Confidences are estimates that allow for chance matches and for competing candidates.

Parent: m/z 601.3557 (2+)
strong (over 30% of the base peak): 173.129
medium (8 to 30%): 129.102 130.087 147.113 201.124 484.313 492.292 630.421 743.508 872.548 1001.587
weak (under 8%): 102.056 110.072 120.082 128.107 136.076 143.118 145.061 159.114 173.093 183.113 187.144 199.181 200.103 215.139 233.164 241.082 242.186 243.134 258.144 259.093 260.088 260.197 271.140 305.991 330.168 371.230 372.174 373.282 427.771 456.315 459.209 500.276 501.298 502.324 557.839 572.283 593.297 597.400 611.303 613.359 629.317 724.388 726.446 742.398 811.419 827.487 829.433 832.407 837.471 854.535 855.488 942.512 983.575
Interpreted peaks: y1 at 147.113 | y2 at 260.197 | y3 at 373.282 | y4 at 502.324 | y5 at 630.421 | y6 at 743.508 | y7 at 872.548 | y8 at 1001.587 | y8++ at 501.298 | y9++ at 557.839 | b2 at 201.124 | b3 at 330.168 | b4 at 459.209 | b7 at 829.433 | b8 at 942.512 | y1-H2O at 129.102 | y1-NH3 at 130.087 | y2-H2O at 242.186 | y4-H2O at 484.313 | y7-H2O at 854.535 | y7-H2O++ at 427.771 | y8-H2O at 983.575 | y8-H2O++ at 492.292 | b2-H2O at 183.113 | b7-H2O at 811.419 | a2 at 173.129 | internal IE-CO at 215.139 | internal EE-H2O at 241.082 | internal IE at 243.134 | internal KE at 258.144 | internal EE at 259.093 | internal EIK at 371.230 | internal IEE at 372.174 | internal EEIK at 500.276 | E immonium at 102.056
Rank 1: SIEEIKELIK
Posterior probability: 0.99
Close rivals: none
Modified residues: none | Elemental formula: C54H96N12O18 | Error: +0.2 ppm | Share of listed intensity explained: 82% | Bond coverage: 9 of 9 | Protein match: GTP cyclohydrolase 1 type 2 homolog (CD630_06720, Q189L6) | Residues: 139-148 | Species: Clostridioides difficile | Measured neutral mass: 1200.697 Da

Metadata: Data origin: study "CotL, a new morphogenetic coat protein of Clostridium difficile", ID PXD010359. Taxon: Clostridioides difficile 630. Sample conditions: strain: 630; material: spores; extract: total spore proteins, urea 8 M. The peptides result from digestion with trypsin. MS instrument: Q Exactive HF | fragmentation: HCD.